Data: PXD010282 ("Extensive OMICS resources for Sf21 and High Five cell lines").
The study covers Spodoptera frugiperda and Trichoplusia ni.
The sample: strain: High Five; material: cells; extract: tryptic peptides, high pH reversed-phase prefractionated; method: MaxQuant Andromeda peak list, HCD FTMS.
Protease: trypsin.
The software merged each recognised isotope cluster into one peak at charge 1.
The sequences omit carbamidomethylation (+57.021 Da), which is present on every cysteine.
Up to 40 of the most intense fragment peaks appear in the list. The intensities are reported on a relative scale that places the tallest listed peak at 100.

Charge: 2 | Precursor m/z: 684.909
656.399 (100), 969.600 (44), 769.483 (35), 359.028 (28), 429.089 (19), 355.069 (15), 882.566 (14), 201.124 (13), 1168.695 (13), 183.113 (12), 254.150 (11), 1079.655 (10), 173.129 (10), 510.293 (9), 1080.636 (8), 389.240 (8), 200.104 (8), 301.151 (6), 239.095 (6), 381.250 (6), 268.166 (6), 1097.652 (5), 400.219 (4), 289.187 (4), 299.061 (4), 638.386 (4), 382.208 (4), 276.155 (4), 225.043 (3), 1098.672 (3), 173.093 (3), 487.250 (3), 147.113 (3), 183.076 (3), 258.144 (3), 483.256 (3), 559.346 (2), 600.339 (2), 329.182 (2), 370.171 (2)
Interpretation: VTAQSIIPGILEK
Confidence: 99%
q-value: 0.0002
Marked peaks:
y1: 147.113
internal TA: 173.093
a2: 173.129
b2-H2O: 183.113
internal AQ: 200.104
b2: 201.124
b3-H2O: 254.150
y2-H2O: 258.144
internal IPG: 268.166
y2: 276.155
internal TAQ: 301.151
internal QSI: 329.182
internal IIPG: 381.250
b4-H2O: 382.208
y3: 389.240
b4: 400.219
b5: 487.250
internal PGILE: 510.293
y5: 559.346
b6: 600.339
y6-H2O: 638.386
y6: 656.399
y7: 769.483
y8: 882.566
y9: 969.600
y10-H2O: 1079.655
y10-NH3: 1080.636
y10: 1097.652
y11: 1168.695